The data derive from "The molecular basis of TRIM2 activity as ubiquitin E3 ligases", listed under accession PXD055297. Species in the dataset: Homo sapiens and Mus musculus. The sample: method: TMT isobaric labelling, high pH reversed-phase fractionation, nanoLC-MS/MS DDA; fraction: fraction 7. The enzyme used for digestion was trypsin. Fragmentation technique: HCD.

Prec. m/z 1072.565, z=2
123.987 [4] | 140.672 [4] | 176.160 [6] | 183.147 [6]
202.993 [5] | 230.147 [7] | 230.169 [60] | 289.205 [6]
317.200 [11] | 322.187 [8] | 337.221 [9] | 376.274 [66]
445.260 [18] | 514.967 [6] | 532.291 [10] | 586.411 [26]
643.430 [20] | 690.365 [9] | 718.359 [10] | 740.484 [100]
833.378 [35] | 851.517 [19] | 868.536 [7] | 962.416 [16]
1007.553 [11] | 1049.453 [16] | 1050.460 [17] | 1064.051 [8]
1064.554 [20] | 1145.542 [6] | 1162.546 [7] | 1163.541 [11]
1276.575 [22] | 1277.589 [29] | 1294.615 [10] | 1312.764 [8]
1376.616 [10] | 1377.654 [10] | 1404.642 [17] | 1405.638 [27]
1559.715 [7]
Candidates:
#1 (tmt)-SQSGEDESLNQPGPIK(tmt) (0.99)
Elemental formula: C85[13C]8H152N22[15N]2O33; Explained intensity: 80%; Bond coverage: 13 of 15; Order not shown by the fragments: G4-E5, P14-I15
Peak assignments: 230.17 is whole tag, 289.21 is a1, 317.20 is b1, 376.27 is y1, 445.26 is b2, 532.29 is b3, 586.41 is y3, 643.43 is y4, 718.36 is b5, 740.48 is y5, 833.38 is b6, 851.52 is y6-NH3, 868.54 is y6, 962.42 is b7, 1049.45 is b8, 1050.46 is b8+i, 1064.05 is prec-NH3²⁺, 1064.55 is prec-NH3²⁺+i, 1162.55 is b9, 1276.58 is b10, 1277.59 is b10+i, 1404.64 is b11, 1405.64 is b11+i